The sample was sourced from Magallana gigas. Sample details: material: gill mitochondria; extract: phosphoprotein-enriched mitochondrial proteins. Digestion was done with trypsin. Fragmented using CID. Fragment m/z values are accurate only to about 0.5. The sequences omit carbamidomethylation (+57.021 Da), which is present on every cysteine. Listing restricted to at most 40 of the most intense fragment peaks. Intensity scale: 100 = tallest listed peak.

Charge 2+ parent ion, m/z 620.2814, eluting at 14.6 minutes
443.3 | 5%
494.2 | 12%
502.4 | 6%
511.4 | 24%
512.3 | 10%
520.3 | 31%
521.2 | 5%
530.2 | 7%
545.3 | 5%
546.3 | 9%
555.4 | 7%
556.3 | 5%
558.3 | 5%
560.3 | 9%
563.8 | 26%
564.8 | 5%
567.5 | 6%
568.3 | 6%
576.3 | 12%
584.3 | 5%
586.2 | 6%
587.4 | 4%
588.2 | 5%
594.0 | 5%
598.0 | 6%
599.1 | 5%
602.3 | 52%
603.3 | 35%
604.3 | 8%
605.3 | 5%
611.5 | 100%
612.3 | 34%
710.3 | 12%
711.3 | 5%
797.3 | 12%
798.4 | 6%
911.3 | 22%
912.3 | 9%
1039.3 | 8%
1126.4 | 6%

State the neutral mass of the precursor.
The calculation (m/z − 1.00728) × 2 returns 1238.548 Da.

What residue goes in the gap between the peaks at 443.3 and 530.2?
The two peaks differ by 86.9; this matches serine (S), residue mass 87.0.

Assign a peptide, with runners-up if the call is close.
ISQNSSESMEK
Confidence in the match: confident

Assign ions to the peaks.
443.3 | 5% b4
494.2 | 12% y4
502.4 | 6% unknown
511.4 | 24% y9-H2O++
512.3 | 10% unknown
520.3 | 31% y9++
521.2 | 5% unknown
530.2 | 7% b5
545.3 | 5% unknown
546.3 | 9% unknown
555.4 | 7% unknown
556.3 | 5% unknown
558.3 | 5% unknown
560.3 | 9% unknown
563.8 | 26% y10++
564.8 | 5% unknown
567.5 | 6% unknown
568.3 | 6% unknown
576.3 | 12% unknown
584.3 | 5% unknown
586.2 | 6% unknown
587.4 | 4% unknown
588.2 | 5% unknown
594.0 | 5% unknown
598.0 | 6% unknown
599.1 | 5% unknown
602.3 | 52% unknown
603.3 | 35% unknown
604.3 | 8% unknown
605.3 | 5% unknown
611.5 | 100% prec-H2O++
612.3 | 34% unknown
710.3 | 12% y6
711.3 | 5% y6 iso1
797.3 | 12% y7
798.4 | 6% y7 iso1
911.3 | 22% y8
912.3 | 9% y8 iso1
1039.3 | 8% y9
1126.4 | 6% y10